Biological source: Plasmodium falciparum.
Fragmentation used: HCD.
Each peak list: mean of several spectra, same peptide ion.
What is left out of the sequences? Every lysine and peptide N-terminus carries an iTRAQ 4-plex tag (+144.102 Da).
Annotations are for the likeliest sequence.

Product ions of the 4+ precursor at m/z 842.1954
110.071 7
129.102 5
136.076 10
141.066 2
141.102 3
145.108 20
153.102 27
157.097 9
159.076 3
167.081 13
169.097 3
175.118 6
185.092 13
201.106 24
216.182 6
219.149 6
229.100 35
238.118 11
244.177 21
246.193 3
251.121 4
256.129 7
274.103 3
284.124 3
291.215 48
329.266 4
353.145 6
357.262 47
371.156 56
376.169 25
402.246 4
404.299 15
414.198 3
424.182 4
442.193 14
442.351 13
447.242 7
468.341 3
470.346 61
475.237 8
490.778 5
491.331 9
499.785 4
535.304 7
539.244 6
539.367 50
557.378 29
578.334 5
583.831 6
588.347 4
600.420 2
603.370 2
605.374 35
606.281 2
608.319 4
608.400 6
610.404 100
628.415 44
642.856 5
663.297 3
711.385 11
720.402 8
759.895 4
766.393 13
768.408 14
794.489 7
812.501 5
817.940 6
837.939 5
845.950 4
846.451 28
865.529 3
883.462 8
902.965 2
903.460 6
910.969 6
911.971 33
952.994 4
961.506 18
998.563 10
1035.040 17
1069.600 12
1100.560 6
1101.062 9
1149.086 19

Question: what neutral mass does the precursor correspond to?
That works out to 3364.752 Da: (m/z − 1.00728) × 4.

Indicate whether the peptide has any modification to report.
None.

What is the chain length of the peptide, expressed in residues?
27 residues in total.

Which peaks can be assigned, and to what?
110.071 is H immonium | 129.102 is internal-GV-CO | 136.076 is Y immonium | 141.066 is internal-SA-H2O | 141.102 is internal-AP-CO | 145.108 is whole tag | 157.097 is internal-GV | 159.076 is internal-SA | 167.081 is internal-PS-H2O | 169.097 is internal-AP | 185.092 is internal-PS | 201.106 is internal-PM-CO | 216.182 is a1 | 229.100 is internal-PM | 238.118 is internal-SAP-H2O | 244.177 is b1 | 256.129 is internal-SAP | 274.103 is internal-SAD | 284.124 is internal-DAP | 291.215 is y1 | 329.266 is a2 | 357.262 is b2 | 371.156 is internal-PSAD | 376.169 is internal-PMF | 402.246 is internal-EK | 404.299 is y2 | 442.193 is internal-PSADA | 442.351 is a3 | 470.346 is b3 | 475.237 is internal-PMFV | 491.331 is y3 | 539.244 is internal-PSADAP | 539.367 is b4-H2O | 557.378 is b4 | 578.334 is y7 2+ | 588.347 is y4-NH3 | 600.420 is a5 | 605.374 is y4 | 606.281 is internal-PMFVM | 608.319 is y13 3+ | 610.404 is b5-H2O | 628.415 is b5 | 642.856 is y8 2+ | 663.297 is internal-PMFVMG | 711.385 is y9 2+ | 720.402 is y5 | 759.895 is y10-NH3 2+ | 766.393 is y17 3+ | 768.408 is y10 2+ | 794.489 is b7-H2O | 812.501 is b7 | 817.940 is y11 2+ | 837.939 is precursor-NH3 4+ | 846.451 is y12 2+ | 865.529 is b8-H2O | 883.462 is y6 | 902.965 is y13-H2O 2+ | 903.460 is y13-NH3 2+ | 911.971 is y13 2+ | 952.994 is y14-NH3 2+ | 961.506 is y14 2+ | 998.563 is b9 | 1035.040 is y15 2+ | 1069.600 is b10 | 1100.560 is y16 2+ | 1101.062 is y16 2+ M+1 | 1149.086 is y17 2+

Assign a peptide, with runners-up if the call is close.
VIISAPSADAPMFVMGVNHEKYDNSLK (prob. 99%)

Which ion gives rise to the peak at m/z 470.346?
m/z 470.346 = b3; the first 3 residues (VII), charge 1+.

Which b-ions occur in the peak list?
b1, b2, b3, b4, b5, b7, b9 and b10.